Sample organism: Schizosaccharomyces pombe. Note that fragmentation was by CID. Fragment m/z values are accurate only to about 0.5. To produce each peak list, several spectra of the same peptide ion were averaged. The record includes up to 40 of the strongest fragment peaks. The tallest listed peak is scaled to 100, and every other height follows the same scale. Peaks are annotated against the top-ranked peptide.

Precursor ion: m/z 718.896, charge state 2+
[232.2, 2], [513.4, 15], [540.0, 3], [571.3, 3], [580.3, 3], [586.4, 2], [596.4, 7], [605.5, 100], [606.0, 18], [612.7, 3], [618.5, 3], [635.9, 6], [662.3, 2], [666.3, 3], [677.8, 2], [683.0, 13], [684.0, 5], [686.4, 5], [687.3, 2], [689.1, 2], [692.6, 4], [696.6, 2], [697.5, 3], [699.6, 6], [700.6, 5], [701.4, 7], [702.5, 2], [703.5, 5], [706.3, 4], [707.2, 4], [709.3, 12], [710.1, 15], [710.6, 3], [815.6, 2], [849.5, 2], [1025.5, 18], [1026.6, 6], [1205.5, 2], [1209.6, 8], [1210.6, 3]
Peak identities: 232.2 [y(2) +GR]; 686.4 [y(6)]; 1025.5 [y(9) +PLE]; 513.4 [y(9) 2+]; 1209.6 [y(11) +PS]; 605.5 [y(11) 2+]; 662.3 [y(12) 2+ +N]; 1205.5 [b(11)]; 710.1 [precursor-H2O 2+]; 687.3 [y(6) isotope]; 1026.6 [y(9) isotope]; 1210.6 [y(11) isotope]
Putative peptide: LNPSPLENQIVGR
P(correct): 0.99
PTMs: none; Chemical formula: C62H105N19O20; Calculated mass: 1435.7783 Da; Share of listed intensity explained: 57%